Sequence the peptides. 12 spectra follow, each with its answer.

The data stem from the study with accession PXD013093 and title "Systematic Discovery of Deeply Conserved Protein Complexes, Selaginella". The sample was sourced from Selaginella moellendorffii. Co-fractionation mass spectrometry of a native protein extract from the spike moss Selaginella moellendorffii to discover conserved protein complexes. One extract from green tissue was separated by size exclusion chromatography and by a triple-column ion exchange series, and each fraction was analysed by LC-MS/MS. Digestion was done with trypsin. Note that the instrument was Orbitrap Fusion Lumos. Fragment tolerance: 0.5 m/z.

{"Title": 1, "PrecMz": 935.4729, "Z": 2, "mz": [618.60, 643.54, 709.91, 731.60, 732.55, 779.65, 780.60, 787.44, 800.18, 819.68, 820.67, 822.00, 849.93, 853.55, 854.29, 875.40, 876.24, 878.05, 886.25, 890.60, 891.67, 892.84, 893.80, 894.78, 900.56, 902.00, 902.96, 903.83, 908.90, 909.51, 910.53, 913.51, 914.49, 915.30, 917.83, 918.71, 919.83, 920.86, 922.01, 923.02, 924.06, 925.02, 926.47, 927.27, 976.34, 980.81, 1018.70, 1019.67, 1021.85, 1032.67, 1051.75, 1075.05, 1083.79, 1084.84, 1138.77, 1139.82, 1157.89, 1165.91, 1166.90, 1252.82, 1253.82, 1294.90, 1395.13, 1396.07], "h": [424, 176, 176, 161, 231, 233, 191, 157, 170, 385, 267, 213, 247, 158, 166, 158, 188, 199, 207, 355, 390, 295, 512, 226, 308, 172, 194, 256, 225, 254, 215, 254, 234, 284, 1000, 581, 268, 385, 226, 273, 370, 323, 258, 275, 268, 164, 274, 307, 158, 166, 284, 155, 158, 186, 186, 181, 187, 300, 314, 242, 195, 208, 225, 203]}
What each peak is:
* 618.60 = y5
* 732.55 = y6
* 819.68 = y7
* 890.60 = y8
* 1018.70 = y9
* 1165.91 = y10
* 1294.90 = y11
* 980.81 = b8
* 1051.75 = b9
* 1138.77 = b10
* 1252.82 = b11
* 1253.82 = b11 iso1
Leading candidate: LDAYLEFQASNPNLFK, 90%
Bond coverage: 7 of 15

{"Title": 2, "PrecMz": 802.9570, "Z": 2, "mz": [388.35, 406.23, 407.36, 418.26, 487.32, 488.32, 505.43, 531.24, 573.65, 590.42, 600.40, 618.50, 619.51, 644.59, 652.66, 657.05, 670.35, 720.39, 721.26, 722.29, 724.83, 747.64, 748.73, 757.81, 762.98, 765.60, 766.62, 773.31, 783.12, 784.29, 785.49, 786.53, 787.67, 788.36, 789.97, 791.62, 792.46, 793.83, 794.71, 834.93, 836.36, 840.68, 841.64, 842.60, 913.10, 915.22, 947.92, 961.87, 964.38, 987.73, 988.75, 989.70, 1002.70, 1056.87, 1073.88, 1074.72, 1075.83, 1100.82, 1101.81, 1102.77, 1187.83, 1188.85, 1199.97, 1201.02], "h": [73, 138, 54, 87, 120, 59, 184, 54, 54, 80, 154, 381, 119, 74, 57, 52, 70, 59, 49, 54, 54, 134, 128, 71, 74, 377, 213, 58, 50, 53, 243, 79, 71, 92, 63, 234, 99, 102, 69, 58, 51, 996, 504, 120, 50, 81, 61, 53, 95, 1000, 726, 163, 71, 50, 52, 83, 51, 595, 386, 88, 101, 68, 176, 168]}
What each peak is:
* 418.26 = y3
* 644.59 = y5
* 840.68 = y7
* 987.73 = y8
* 1100.82 = y9
* 1199.97 = y10
* 657.05 = y11++
* 406.23 = b3
* 505.43 = b4
* 618.50 = b5
* 765.60 = b6
* 1074.72 = b9
* 1187.83 = b10
* 388.35 = b3-H2O
* 487.32 = b4-H2O
* 747.64 = b6-H2O
* 1056.87 = b9-H2O
* 590.42 = a5
* 600.40 = b5-H2O or y10++
* 407.36 = b3 iso1
* 619.51 = b5 iso1
* 766.62 = b6 iso1
* 841.64 = y7 iso1
* 988.75 = y8 iso1
* 1075.83 = b9 iso1
* 1101.81 = y9 iso1
* 1188.85 = b10 iso1
Leading candidate: EYLVIFPVLIDQR, 99%
Bond coverage: 8 of 12

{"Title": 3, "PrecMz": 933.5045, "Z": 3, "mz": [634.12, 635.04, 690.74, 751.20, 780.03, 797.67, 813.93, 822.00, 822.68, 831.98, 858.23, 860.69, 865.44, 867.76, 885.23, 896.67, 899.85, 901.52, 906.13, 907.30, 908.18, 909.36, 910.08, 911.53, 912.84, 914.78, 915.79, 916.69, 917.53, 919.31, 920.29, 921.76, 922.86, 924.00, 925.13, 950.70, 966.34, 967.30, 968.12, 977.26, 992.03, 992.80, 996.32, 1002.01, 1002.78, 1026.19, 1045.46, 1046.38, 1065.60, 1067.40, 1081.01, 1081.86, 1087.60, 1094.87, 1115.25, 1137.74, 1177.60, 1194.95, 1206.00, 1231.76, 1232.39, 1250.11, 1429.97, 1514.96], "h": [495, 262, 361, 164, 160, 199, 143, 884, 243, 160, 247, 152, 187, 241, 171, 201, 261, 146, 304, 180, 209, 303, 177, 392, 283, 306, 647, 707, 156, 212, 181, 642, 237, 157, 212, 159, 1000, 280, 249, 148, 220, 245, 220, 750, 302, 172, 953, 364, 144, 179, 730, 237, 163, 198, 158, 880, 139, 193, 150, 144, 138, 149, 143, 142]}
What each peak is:
* 634.12 = y11++
* 858.23 = y15++
* 966.34 = y17++
* 1002.01 = y18++
* 1045.46 = y19++
* 1081.01 = y20++
* 797.67 = b8
* 865.44 = b17++
* 992.03 = b19++
* 914.78 = y25+++ or y8
Leading candidate: GLLEILASASEYATLPVRPGEEDIVR, 90%
Bond coverage: 8 of 25

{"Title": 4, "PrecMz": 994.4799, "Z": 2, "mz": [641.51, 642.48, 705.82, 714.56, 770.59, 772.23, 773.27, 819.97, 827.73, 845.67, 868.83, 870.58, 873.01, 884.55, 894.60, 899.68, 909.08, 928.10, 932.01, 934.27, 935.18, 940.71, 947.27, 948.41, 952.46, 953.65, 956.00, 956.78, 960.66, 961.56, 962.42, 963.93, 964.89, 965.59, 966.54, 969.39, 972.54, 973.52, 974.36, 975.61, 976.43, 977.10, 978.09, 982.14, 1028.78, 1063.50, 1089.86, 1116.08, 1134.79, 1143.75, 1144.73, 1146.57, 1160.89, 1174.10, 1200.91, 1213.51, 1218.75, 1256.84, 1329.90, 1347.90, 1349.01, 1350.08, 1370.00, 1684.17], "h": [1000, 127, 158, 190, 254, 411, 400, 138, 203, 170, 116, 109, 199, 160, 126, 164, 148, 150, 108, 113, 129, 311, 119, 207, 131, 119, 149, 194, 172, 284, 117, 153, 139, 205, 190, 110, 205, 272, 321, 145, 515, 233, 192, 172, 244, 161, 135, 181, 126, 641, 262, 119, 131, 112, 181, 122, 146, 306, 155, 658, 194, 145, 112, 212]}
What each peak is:
* 641.51 = y7
* 770.59 = y8
* 899.68 = y9
* 1028.78 = y10
* 1143.75 = y11
* 1256.84 = y12
* 1370.00 = y13
* 845.67 = b8
* 960.66 = b9
* 1089.86 = b10
* 1218.75 = b11
* 1347.90 = b12
* 1684.17 = b16
* 714.56 = b7-H2O
* 827.73 = b8-H2O
* 1329.90 = b12-H2O
* 642.48 = y7 iso1
* 1144.73 = y11 iso1
* 1349.01 = b12 iso1
Leading candidate: MLTGESLLDEEEPPAASAK, 90%
Bond coverage: 8 of 18

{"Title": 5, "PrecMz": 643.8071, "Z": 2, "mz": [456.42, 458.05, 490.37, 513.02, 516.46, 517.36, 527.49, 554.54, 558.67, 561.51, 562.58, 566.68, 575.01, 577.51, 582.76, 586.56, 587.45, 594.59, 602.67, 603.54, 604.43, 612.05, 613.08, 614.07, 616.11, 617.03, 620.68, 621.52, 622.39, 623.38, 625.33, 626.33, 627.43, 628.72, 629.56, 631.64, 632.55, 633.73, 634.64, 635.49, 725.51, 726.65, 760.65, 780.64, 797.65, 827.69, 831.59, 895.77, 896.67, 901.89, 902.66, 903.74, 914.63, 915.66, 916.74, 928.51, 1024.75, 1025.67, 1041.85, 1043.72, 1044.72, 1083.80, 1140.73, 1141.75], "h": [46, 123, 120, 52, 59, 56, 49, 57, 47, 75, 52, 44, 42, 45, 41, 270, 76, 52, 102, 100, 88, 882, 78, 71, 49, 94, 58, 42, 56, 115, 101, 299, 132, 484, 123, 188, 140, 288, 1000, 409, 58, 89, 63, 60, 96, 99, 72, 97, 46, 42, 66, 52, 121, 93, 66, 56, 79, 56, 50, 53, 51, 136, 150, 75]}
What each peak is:
* 725.51 = y6
* 586.56 = y10++
* 928.51 = b8
* 1140.73 = b10
* 634.64 = precursor-H2O++
* 1141.75 = b10 iso1
Leading candidate: DM[Oxidation]EGLNHDIVK, 99%
Bond coverage: 4 of 10

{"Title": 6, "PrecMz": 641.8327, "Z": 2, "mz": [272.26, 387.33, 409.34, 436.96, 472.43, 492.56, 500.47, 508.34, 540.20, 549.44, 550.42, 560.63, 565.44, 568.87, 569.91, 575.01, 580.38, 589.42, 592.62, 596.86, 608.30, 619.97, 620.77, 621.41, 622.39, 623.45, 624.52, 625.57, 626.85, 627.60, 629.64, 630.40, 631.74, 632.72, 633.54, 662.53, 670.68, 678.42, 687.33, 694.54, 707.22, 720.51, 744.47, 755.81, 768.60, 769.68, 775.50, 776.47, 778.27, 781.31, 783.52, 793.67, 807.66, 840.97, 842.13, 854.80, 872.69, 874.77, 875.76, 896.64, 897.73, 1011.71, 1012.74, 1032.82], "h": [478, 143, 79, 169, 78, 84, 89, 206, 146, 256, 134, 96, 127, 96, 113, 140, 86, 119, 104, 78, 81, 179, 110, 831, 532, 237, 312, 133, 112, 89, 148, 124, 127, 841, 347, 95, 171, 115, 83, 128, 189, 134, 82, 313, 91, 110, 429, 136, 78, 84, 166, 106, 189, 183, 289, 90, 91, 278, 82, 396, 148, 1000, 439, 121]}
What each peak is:
* 272.26 = y2
* 387.33 = y3
* 500.47 = y4
* 775.50 = y6
* 409.34 = b4
* 508.34 = b5
* 783.52 = b7
* 896.64 = b8
* 1011.71 = b9
* 632.72 = precursor-H2O++
* 776.47 = y6 iso1
* 897.73 = b8 iso1
* 1012.74 = b9 iso1
Leading candidate: GFGFVQFIDPR, 99%
Bond coverage: 5 of 10

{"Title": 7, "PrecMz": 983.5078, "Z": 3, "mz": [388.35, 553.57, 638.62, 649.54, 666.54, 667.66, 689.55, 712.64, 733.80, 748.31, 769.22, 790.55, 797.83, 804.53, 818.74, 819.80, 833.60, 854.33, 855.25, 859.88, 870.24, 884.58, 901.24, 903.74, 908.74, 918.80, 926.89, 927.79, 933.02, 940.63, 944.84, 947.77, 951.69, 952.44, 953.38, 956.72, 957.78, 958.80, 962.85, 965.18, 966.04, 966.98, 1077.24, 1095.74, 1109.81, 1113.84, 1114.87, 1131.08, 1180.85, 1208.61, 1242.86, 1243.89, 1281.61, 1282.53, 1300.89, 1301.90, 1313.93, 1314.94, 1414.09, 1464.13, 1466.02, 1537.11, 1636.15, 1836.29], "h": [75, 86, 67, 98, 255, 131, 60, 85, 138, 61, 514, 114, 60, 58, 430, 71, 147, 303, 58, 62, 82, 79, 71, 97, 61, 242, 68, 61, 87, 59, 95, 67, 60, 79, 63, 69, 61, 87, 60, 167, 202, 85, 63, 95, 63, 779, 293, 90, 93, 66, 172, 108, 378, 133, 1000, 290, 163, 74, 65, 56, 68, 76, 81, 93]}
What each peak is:
* 388.35 = y4
* 689.55 = y6
* 790.55 = y7
* 903.74 = y8
* 1113.84 = y10
* 1242.86 = y11
* 1313.93 = y12
* 1537.11 = b15
* 769.22 = b15++
* 1636.15 = b16
* 818.74 = b16++
* 854.33 = b17++
* 1836.29 = b18
* 918.80 = b18++
* 1131.08 = b22++
* 1281.61 = b24++
* 1095.74 = y10-H2O
* 733.80 = b14++ or y14-H2O++
* 1114.87 = y10 iso1
* 1243.89 = y11 iso1
* 1314.94 = y12 iso1
Leading candidate: IVLAASGVDHEELMAVAEPLLTDWPSGK, 90%
Bond coverage: 8 of 27

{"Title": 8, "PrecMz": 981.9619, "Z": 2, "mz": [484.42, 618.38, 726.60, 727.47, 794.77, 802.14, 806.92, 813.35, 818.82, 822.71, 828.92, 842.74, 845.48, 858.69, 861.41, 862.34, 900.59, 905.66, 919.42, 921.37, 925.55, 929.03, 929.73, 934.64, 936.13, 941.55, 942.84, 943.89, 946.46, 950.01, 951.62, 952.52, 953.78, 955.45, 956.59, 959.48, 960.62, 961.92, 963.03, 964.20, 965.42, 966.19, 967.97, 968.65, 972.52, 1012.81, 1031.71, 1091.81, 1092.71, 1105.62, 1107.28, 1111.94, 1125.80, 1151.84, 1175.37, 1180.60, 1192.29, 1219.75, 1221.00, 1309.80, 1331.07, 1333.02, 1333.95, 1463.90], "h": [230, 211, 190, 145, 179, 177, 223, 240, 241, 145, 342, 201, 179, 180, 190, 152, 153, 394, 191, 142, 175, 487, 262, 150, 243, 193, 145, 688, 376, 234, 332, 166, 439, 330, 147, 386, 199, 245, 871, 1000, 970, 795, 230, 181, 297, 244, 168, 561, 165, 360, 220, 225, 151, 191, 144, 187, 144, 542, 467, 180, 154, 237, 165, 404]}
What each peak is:
* 618.38 = y5
* 818.82 = y7
* 905.66 = y8
* 1091.81 = y10
* 1219.75 = y11
* 1333.02 = y12
* 726.60 = b6-H2O
* 1092.71 = y10 iso1
* 1333.95 = y12 iso1
Leading candidate: EEEDQIQEGSSITQLEK, 90%
Bond coverage: 6 of 16

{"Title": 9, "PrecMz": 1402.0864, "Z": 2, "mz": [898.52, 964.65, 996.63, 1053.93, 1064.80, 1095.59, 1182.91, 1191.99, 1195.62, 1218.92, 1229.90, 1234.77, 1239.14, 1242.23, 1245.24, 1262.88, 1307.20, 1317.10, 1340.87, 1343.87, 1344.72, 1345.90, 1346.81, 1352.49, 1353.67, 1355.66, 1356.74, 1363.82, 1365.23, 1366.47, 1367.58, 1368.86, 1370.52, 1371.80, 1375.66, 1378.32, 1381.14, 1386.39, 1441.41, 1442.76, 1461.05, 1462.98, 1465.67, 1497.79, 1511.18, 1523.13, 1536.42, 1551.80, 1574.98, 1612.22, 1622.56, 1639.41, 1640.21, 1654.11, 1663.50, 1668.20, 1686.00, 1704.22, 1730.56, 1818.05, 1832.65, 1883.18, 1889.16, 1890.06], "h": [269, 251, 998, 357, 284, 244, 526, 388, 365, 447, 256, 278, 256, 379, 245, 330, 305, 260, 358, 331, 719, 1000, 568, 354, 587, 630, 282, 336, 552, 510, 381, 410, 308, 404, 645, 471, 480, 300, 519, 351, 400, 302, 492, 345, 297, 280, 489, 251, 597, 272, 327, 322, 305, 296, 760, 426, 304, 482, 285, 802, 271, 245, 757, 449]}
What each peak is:
* 996.63 = y8
* 1095.59 = y9
* 1182.91 = y10
* 1345.90 = y11
* 1461.05 = y12
* 1574.98 = y13
* 1818.05 = y15
* 1889.16 = y16
* 1245.24 = y21++
* 1229.90 = b10
* 1343.87 = b11
* 898.52 = b7-NH3
* 1346.81 = y11 iso1
* 1890.06 = y16 iso1
Leading candidate: QWVWEGEANENDYSVYEETDPDK, 90%
Bond coverage: 9 of 22

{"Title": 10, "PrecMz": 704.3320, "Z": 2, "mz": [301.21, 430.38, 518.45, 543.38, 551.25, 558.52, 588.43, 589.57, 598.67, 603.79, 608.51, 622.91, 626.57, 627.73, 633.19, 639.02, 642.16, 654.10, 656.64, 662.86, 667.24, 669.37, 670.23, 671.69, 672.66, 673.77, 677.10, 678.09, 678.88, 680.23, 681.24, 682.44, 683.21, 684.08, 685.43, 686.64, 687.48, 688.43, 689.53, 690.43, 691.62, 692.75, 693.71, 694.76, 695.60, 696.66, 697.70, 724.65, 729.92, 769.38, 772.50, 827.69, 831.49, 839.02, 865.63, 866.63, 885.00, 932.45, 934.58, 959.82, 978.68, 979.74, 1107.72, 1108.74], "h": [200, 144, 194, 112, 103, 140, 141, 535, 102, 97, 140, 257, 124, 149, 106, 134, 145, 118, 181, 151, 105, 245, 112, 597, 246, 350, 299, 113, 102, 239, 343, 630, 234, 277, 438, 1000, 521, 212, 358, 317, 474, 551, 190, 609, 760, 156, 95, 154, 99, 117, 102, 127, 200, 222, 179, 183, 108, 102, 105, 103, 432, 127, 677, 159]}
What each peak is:
* 551.25 = y5
* 865.63 = y8
* 978.68 = y9
* 1107.72 = y10
* 301.21 = b2
* 430.38 = b3
* 543.38 = b4
* 695.60 = precursor-H2O++
* 979.74 = y9 iso1
* 1108.74 = y10 iso1
Leading candidate: YHELGQEAFGEK, 95%
Bond coverage: 4 of 11

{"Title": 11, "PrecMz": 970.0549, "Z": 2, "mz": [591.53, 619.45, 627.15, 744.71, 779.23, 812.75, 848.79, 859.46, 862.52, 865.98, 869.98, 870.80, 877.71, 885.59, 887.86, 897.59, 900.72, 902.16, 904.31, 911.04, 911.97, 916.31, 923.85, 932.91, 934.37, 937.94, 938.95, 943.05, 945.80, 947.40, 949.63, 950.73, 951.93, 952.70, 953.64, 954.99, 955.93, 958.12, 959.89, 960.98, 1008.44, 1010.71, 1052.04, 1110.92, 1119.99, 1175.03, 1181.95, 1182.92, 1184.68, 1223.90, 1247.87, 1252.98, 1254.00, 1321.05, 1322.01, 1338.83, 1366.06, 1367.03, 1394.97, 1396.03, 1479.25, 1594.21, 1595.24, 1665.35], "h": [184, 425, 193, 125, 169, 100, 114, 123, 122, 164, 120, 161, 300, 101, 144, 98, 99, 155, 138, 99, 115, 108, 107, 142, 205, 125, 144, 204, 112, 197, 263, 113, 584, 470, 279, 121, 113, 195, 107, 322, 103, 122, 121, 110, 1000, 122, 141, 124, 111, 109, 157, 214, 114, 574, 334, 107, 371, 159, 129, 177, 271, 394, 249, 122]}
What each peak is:
* 1223.90 = y12
* 1321.05 = y13
* 619.45 = b5
* 1110.92 = b10
* 1181.95 = b11
* 1252.98 = b12
* 1366.06 = b13
* 1479.25 = b14
* 1594.21 = b15
* 812.75 = y8-NH3
* 591.53 = a5 or b11++
* 960.98 = precursor-H2O++
* 1182.92 = b11 iso1
* 1254.00 = b12 iso1
* 1322.01 = y13 iso1
* 1367.03 = b13 iso1
* 1595.24 = b15 iso1
Leading candidate: SIVYRPPPSLAAILDAQK, 99%
Bond coverage: 8 of 17

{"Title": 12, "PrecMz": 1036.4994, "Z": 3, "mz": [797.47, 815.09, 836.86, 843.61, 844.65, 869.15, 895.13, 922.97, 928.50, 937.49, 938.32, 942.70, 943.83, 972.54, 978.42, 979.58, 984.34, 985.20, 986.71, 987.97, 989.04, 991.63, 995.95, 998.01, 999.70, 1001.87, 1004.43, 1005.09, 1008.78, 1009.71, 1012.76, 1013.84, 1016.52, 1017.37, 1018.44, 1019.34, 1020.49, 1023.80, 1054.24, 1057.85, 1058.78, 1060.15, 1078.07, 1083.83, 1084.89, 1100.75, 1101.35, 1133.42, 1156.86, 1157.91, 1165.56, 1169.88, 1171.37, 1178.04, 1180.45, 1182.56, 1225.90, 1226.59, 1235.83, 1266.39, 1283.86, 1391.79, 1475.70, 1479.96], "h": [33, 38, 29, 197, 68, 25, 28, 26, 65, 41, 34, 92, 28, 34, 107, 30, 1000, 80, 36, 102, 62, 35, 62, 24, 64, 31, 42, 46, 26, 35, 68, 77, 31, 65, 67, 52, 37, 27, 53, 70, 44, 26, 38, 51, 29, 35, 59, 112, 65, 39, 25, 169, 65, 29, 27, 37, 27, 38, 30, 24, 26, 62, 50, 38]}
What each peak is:
* 843.61 = y7
* 942.70 = y8
* 1057.85 = y9
* 1156.86 = y10
* 1235.83 = b12
* 1479.96 = b14
* 1133.42 = b21++
* 844.65 = y7 iso1
* 943.83 = y8 iso1
* 1058.78 = y9 iso1
* 1157.91 = y10 iso1
Leading candidate: ASPASEDIHEVVEDEQSKVDVPQQVSER, 90%
Bond coverage: 6 of 27